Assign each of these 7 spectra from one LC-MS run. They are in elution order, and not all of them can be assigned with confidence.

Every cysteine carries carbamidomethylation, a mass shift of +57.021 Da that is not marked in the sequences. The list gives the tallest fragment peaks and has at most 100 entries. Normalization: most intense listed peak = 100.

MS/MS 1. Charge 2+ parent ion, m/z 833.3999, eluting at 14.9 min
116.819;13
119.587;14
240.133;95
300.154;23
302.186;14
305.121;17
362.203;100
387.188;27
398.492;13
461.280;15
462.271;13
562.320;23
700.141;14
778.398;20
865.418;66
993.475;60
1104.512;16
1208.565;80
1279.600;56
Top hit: none found

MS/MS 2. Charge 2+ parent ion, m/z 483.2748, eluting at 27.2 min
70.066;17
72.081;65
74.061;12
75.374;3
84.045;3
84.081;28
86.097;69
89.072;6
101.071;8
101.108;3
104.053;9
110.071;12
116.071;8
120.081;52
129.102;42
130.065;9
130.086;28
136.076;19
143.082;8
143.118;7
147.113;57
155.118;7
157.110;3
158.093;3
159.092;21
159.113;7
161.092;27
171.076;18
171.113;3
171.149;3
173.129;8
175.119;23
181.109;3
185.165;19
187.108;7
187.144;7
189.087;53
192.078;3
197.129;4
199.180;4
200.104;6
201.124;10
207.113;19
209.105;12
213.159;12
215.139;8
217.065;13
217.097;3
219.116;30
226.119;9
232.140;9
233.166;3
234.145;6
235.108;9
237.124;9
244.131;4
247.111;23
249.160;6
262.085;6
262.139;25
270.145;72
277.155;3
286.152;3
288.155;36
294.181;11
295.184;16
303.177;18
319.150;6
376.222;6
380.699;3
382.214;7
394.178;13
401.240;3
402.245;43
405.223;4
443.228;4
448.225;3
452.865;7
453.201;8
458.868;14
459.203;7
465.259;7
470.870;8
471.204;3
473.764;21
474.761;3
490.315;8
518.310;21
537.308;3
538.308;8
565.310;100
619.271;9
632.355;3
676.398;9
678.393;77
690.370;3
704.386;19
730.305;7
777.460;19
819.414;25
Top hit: TSVLYVAGR
Confidence: 0.99
Molecular formula: C43H72N12O13
Matched intensity: 48%
Backbone bonds with an ion: 7 of 8
Annotated peaks: 175.119 y1 | 232.140 y2 | 303.177 y3 | 402.245 y4 | 565.310 y5 | 678.393 y6 | 777.460 y7 | 189.087 b2 | 288.155 b3 | 401.240 b4 | 157.110 y1-H2O | 158.093 y1-NH3 | 286.152 y3-NH3 | 171.076 b2-H2O | 270.145 b3-H2O | 74.061 a1 | 161.092 a2 | 474.761 prec-NH3++ | 143.118 internal VA-CO | 159.113 internal SV-CO | 171.113 internal VA | 185.165 internal VL-CO | 187.108 internal SV | 213.159 internal VL | 249.160 internal LY-CO | 277.155 internal LY | 376.222 internal VLY | 72.081 imm V | 86.097 imm L/I | 136.076 imm Y

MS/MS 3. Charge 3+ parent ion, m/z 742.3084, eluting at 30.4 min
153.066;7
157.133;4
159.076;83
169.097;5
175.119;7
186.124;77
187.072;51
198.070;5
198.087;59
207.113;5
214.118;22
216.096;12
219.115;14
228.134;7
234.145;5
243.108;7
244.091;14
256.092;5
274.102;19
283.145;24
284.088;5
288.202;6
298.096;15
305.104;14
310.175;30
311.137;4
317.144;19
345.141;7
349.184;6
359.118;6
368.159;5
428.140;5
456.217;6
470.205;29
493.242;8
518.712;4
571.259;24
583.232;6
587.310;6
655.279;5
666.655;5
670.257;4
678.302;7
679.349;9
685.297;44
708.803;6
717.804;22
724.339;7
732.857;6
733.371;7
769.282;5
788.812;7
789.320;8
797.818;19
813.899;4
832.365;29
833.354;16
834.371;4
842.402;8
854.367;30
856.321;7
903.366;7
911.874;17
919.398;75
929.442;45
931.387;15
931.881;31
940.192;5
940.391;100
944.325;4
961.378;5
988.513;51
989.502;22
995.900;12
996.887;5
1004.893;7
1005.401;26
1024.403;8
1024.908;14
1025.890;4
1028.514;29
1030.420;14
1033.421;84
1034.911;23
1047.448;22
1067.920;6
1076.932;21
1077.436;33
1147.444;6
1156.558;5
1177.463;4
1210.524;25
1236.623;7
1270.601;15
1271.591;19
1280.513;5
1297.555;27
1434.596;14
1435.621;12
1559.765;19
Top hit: ASGEGDLCHSYQSFNTCYK at M+1
Confidence: 0.99
Molecular formula: C93H134N26O34S2
Matched intensity: 64%
Backbone bonds with an ion: 17 of 18
Annotated peaks: 310.175 y2 | 470.205 y3 | 571.259 y4 | 685.297 y5 | 832.365 y6 | 919.398 y7 | 1047.448 y8 | 1210.524 y9 | 1297.555 y10 | 1434.596 y11 | 717.804 y11++ | 797.818 y12++ | 854.367 y13++ | 911.874 y14++ | 940.391 y15++ | 1004.893 y16++ | 1033.421 y17++ | 1076.932 y18++ | 159.076 b2 | 216.096 b3 | 345.141 b4 | 1177.463 b11 | 1030.420 y8-NH3 | 1280.513 y10-NH3 | 708.803 y11-H2O++ | 788.812 y12-H2O++ | 789.320 y12-NH3++ | 903.366 y14-NH3++ | 931.387 y15-H2O++ | 931.881 y15-NH3++ | 995.900 y16-H2O++ | 1024.403 y17-H2O++ | 1024.908 y17-NH3++ | 1067.920 y18-H2O++ | 198.087 b3-H2O | 317.144 a4 | 187.072 internal GE | 244.091 internal GEG | 256.092 internal SGE-H2O | 274.102 internal SGE | 298.096 internal CH | 359.118 internal GEGD | 1005.401 y16++ 13C | 1077.436 y18++ 13C

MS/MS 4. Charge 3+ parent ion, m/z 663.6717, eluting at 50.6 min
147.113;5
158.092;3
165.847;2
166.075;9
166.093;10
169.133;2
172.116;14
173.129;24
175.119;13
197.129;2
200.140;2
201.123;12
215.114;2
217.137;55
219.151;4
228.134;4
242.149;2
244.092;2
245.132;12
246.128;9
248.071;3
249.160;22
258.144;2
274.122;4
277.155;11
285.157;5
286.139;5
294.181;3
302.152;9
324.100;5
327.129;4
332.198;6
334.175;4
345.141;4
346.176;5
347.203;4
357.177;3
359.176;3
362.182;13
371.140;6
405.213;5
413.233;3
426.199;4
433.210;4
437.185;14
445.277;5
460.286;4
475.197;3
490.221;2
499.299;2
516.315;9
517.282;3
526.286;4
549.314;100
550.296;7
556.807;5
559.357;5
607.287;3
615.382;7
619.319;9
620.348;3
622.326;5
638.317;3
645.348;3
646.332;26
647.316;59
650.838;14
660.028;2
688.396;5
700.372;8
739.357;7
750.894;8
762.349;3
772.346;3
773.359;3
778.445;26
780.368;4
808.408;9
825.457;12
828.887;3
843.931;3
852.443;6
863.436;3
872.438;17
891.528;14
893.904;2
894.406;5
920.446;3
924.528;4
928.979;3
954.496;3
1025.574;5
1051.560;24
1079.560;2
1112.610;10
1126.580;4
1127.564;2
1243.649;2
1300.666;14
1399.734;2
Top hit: MLGADTVGMSTVHEVITAR at M+1
Confidence: 0.99
Molecular formula: C83H142N24O28S2
Matched intensity: 30%
Backbone bonds with an ion: 17 of 18
Annotated peaks: 175.119 y1 | 347.203 y3 | 460.286 y4 | 559.357 y5 | 688.396 y6 | 825.457 y7 | 413.233 y7++ | 924.528 y8 | 1025.574 y9 | 1112.610 y10 | 556.807 y10++ | 1243.649 y11 | 622.326 y11++ | 1300.666 y12 | 650.838 y12++ | 1399.734 y13 | 700.372 y13++ | 750.894 y14++ | 808.408 y15++ | 843.931 y16++ | 872.438 y17++ | 928.979 y18++ | 245.132 b2 | 302.152 b3 | 158.092 y1-NH3 | 863.436 y17-H2O++ | 217.137 a2 | 242.149 internal LGA | 244.092 internal GAD | 258.144 internal TVG | 345.141 internal GADT | 357.177 internal LGAD

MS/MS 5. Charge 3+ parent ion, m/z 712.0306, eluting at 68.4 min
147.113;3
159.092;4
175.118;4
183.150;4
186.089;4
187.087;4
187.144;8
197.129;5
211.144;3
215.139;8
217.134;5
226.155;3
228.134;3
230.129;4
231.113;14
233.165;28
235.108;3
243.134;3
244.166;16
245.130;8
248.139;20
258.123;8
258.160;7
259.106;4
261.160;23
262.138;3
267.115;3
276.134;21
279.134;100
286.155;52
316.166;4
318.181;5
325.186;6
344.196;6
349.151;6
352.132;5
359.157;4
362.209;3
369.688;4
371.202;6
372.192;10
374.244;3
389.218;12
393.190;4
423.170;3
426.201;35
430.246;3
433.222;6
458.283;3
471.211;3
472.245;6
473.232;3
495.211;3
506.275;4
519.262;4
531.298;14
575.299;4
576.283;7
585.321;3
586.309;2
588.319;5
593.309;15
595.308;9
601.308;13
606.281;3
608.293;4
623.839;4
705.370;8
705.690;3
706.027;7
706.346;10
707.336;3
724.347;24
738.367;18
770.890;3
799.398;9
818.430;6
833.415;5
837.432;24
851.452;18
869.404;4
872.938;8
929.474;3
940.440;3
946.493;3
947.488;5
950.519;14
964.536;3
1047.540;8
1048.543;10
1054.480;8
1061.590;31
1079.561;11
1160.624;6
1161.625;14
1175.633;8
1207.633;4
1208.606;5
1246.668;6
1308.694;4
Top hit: QFIFGMYANPIIHGNWPK at M+1
Confidence: 0.99
Molecular formula: C103H145N25O23S
Matched intensity: 40%
Backbone bonds with an ion: 15 of 17
Annotated peaks: 147.113 y1 | 244.166 y2 | 430.246 y3 | 601.308 y5 | 738.367 y6 | 369.688 y6++ | 851.452 y7 | 964.536 y8 | 1061.590 y9 | 531.298 y9++ | 1175.633 y10 | 588.319 y10++ | 1246.668 y11 | 623.839 y11++ | 705.370 y12++ | 770.890 y13++ | 799.398 y14++ | 872.938 y15++ | 929.474 y16++ | 276.134 b2 | 389.218 b3 | 593.309 b5 | 724.347 b6 | 226.155 y2-H2O | 258.123 b2-H2O | 259.106 b2-NH3 | 372.192 b3-NH3 | 519.262 b4-NH3 | 575.299 b5-H2O | 576.283 b5-NH3 | 869.404 b7-H2O | 940.440 b8-H2O | 1054.480 b9-H2O | 248.139 a2 | 705.690 prec-H2O+++ | 706.027 prec-NH3+++ | 318.181 internal IFG | 325.186 internal NPI | 349.151 internal YAN | 352.132 internal GMY | 423.170 internal GMYA | 495.211 internal HGNW | 159.092 imm W

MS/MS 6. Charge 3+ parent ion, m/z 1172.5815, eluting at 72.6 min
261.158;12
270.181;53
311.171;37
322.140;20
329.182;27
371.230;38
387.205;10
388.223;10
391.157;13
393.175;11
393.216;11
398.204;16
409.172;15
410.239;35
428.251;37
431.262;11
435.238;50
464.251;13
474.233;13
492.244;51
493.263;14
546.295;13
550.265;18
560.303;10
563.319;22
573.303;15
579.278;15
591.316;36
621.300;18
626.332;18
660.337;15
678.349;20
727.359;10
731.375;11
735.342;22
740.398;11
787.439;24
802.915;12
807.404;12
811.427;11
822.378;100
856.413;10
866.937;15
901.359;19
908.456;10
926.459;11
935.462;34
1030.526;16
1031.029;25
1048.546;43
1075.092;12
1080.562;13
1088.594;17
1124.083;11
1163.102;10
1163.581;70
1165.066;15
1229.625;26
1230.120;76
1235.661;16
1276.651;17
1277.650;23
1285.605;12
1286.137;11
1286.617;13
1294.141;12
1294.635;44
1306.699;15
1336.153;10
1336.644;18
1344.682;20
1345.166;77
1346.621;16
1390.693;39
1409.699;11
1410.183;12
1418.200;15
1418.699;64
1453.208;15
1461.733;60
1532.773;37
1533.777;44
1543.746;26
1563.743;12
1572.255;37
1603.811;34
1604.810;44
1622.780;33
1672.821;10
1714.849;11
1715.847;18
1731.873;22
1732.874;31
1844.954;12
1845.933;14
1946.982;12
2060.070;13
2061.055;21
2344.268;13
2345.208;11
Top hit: AVVTGYSFTEDPSVNTLQ(deam)AAANLDLISNADCKK at M+2
Confidence: 0.55
Competing matches: AVVTGYSFTEDPSVN(deam)TLQAAANLDLISNADCKK at M+2, 0.25; AVVTGYSFTEDPSVNTLQAAANLDLISNADCKK at M+3, 0.10
Either deamidation, or the instrument picked a heavier isotope.
Annotated peaks (top candidate): 435.238 y3 | 550.265 y4 | 621.300 y5 | 735.342 y6 | 822.378 y7 | 935.462 y8 | 1048.546 y9 | 1163.581 y10 | 1276.651 y11 | 1390.693 y12 | 1461.733 y13 | 731.375 y13++ | 1532.773 y14 | 1603.811 y15 | 1732.874 y16 | 866.937 y16++ | 1845.933 y17 | 1946.982 y18 | 2061.055 y19 | 1031.029 y19++ | 1080.562 y20++ | 1124.083 y21++ | 1230.120 y23++ | 1294.635 y24++ | 1345.166 y25++ | 1418.699 y26++ | 1543.746 y28++ | 1572.255 y29++ | 1622.780 y30++ | 270.181 b3 | 371.230 b4 | 428.251 b5 | 591.316 b6 | 678.349 b7 | 926.459 b9 | 1030.526 y9-H2O | 1714.849 y16-H2O | 1715.847 y16-NH3 | 1285.605 y24-H2O++ | 1286.137 y24-NH3++ | 1336.153 y25-H2O++ | 1336.644 y25-NH3++ | 1409.699 y26-H2O++ | 1410.183 y26-NH3++ | 1453.208 y27-H2O++ | 1563.743 y29-NH3++ | 410.239 b5-H2O | 573.303 b6-H2O | 660.337 b7-H2O | 807.404 b8-H2O | 908.456 b9-H2O | 563.319 a6 | 311.171 internal NTL-H2O | 322.140 internal TGY | 329.182 internal NTL | 398.204 internal PSVN | 409.172 internal TGYS | 1277.650 y11 13C | 1533.777 y14 13C | 1604.810 y15 13C

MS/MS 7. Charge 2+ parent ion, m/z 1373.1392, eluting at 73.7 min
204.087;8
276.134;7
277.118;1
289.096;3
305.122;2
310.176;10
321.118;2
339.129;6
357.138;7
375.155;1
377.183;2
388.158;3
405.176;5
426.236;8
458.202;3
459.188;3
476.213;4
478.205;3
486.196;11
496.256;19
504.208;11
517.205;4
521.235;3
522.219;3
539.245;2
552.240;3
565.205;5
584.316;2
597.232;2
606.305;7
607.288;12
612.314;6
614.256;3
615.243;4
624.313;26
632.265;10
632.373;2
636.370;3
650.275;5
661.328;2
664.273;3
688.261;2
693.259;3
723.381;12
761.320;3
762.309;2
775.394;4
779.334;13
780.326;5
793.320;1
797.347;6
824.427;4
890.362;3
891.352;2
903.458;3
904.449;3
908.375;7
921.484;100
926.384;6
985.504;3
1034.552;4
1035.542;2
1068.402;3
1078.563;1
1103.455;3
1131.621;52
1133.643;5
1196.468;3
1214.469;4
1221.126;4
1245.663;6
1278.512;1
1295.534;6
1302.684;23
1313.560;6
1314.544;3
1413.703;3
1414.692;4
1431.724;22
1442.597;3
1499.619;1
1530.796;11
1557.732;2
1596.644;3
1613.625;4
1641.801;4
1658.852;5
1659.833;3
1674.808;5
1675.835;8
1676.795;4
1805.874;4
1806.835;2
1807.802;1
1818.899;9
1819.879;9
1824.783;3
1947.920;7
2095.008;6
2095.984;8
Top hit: EGSTFQFECQVEGNPLPTVQWYK at M+1
Confidence: 0.99
Molecular formula: C124H178N30O39S
Matched intensity: 75%
Backbone bonds with an ion: 18 of 22
Annotated peaks: 310.176 y2 | 496.256 y3 | 624.313 y4 | 723.381 y5 | 824.427 y6 | 921.484 y7 | 1034.552 y8 | 1131.621 y9 | 1245.663 y10 | 1302.684 y11 | 1431.724 y12 | 1530.796 y13 | 1658.852 y14 | 1818.899 y15 | 1947.920 y16 | 2095.008 y17 | 375.155 b4 | 522.219 b5 | 650.275 b6 | 797.347 b7 | 926.384 b8 | 1214.469 b10 | 1313.560 b11 | 1442.597 b12 | 1499.619 b13 | 1613.625 b14 | 606.305 y4-H2O | 607.288 y4-NH3 | 903.458 y7-H2O | 904.449 y7-NH3 | 1413.703 y12-H2O | 1414.692 y12-NH3 | 1641.801 y14-NH3 | 357.138 b4-H2O | 504.208 b5-H2O | 632.265 b6-H2O | 779.334 b7-H2O | 780.326 b7-NH3 | 908.375 b8-H2O | 1068.402 b9-H2O | 1196.468 b10-H2O | 1295.534 b11-H2O | 1596.644 b14-NH3 | 276.134 internal FQ | 277.118 internal FE | 289.096 internal CQ | 377.183 internal TFQ | 405.176 internal QFE | 426.236 internal PTVQ | 478.205 internal QWY | 517.205 internal ECQV | 565.205 internal QFEC | 612.314 internal PTVQW | 636.370 internal PLPTVQ

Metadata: The sample analysed here came from Psylliodes chrysocephalus. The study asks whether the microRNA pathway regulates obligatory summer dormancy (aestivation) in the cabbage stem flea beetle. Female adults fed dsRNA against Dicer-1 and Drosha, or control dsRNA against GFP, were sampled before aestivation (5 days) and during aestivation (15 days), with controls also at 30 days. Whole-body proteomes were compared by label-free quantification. Conditions of this sample: material: whole body, adult females (pool of 4). Protease for the digest: trypsin. How were the spectra acquired? On Q Exactive, using HCD.